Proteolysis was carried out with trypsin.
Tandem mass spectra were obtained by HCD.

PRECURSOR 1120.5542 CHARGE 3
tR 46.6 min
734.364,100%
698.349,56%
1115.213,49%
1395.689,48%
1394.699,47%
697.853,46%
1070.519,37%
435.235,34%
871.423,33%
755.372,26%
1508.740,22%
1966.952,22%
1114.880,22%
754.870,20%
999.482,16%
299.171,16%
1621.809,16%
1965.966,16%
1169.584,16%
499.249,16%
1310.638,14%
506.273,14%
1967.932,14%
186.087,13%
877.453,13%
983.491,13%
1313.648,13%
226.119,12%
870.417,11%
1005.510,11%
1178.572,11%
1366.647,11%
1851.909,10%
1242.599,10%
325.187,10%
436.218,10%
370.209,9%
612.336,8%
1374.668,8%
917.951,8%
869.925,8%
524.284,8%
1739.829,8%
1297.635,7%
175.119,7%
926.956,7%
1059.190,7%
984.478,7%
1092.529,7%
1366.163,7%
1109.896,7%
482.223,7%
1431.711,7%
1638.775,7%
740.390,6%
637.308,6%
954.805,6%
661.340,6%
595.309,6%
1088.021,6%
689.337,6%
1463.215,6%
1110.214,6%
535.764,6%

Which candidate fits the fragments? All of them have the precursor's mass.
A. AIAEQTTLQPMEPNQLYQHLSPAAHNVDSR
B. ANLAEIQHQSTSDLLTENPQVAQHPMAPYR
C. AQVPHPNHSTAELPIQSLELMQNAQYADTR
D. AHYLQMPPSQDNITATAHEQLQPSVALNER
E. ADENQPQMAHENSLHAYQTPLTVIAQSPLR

Select B (ANLAEIQHQSTSDLLTENPQVAQHPMAPYR). The number of matched b and y ions is 3 for A, 33 for B, 3 for C, 1 for D and 1 for E.

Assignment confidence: very strong, 99%
Marked peaks:
| m/z | ion |
|---|---|
| 175.119 | y1 |
| 186.087 | b2 |
| 226.119 | internal-PQ |
| 299.171 | b3 |
| 325.187 | internal-PQV |
| 370.209 | b4 |
| 435.235 | y3 |
| 436.218 | y7++ |
| 482.223 | b5-NH3 |
| 499.249 | b5 |
| 506.273 | y4 |
| 524.284 | internal-PQVAQ |
| 535.764 | y9++ |
| 595.309 | b6-NH3 |
| 612.336 | b6 |
| 637.308 | y5 |
| 661.340 | internal-PQVAQH |
| 697.853 | y12++ |
| 698.349 | y12++ isotope |
| 734.364 | y6 |
| 740.390 | b7 |
| 754.870 | b14++ |
| 755.372 | b14++ isotope |
| 869.925 | y15++ |
| 871.423 | y7 |
| 877.453 | b8 |
| 917.951 | b17-NH3++ |
| 999.482 | y8 |
| 1005.510 | b9 |
| 1070.519 | y9 |
| 1092.529 | b10 |
| 1114.880 | prec-NH3+++ |
| 1115.213 | prec-NH3+++ isotope |
| 1169.584 | y10 |
| 1297.635 | y11 |
| 1310.638 | y23++ |
| 1313.648 | b24++ |
| 1366.163 | y24-NH3++ |
| 1374.668 | y24++ |
| 1394.699 | y12 |
| 1463.215 | b27++ |
| 1508.740 | b14 |
| 1621.809 | b15 |
| 1851.909 | b17 |
| 1965.966 | b18 |